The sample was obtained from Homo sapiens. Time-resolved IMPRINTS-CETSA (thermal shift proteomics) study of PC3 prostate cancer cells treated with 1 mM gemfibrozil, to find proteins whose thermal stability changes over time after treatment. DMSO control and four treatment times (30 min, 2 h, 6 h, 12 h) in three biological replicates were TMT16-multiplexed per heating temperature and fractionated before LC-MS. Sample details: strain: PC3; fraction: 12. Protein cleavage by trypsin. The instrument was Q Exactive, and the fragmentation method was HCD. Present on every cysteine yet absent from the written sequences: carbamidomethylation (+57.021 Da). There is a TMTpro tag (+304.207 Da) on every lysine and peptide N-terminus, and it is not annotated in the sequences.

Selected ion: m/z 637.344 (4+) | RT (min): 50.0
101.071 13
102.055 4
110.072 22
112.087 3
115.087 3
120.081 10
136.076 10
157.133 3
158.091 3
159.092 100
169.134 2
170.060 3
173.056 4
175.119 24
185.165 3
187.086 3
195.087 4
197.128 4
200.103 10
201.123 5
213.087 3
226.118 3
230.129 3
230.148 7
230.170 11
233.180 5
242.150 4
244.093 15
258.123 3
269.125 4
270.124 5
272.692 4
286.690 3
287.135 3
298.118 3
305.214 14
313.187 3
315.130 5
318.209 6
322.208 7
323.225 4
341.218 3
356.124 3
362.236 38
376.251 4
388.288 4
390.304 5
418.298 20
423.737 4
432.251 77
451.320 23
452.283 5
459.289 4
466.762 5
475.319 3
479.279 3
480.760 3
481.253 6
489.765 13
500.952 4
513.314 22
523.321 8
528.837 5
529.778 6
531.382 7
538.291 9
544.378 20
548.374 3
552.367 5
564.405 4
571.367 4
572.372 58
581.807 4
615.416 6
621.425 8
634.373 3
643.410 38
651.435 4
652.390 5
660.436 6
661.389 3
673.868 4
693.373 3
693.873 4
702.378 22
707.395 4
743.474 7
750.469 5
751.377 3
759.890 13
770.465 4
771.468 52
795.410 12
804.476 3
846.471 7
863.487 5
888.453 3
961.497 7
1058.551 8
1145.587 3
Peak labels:
y1 +R: 175.119
y4 +PQL: 513.314
y7^2 +GHR: 432.251
y8^2 +N[Deamidated]: 489.765
y9^2 +P: 538.291
y10^2 +S: 581.807
y12^2 +AI: 673.868
y13^2 +G: 702.378
y14^2 +D: 759.890
y15^2 +A: 795.410
y16^2 +W: 888.453
b1 +G: 362.236
b2 +P: 459.289
b3 +I: 572.372
b4 +A: 643.410
b5 +Q: 771.468
y1-NH3: 158.091
y5-NH3: 652.390
y7-NH3: 846.471
y7-NH3^2: 423.737
y8-NH3: 961.497
y8-NH3^2: 481.253
y9-NH3: 1058.551
y9-NH3^2: 529.778
y10-NH3: 1145.587
y13-H2O^2: 693.373
y14-NH3^2: 751.377
a3: 544.378
a4: 615.416
a5: 743.474
int(DG): 173.056
int(GH): 195.087
int(AQ): 200.103
int(IS): 201.123
int(PN[Deamidated]): 213.087
int(PQ): 226.118
int(WA-CO): 230.129
int(QL): 242.150
int(ADG): 244.093
int(WA): 258.123
int(IAQ): 313.187
int(ADGA): 315.130
imm Q: 101.071
imm H: 110.072
imm R-NH3: 112.087
imm W: 159.092
tag ion: 305.214
y13-H2O^2 isotope: 693.873
Best hit: GPIAQWADGAISPN[Deamidated]GHRPQLR, probability 0.99
PTMs: deamidation on N14
Matched intensity: 72%
Bond coverage: 15 of 20
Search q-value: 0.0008
Stretches of unproven order: A10-I11, G15-R17, P18-L20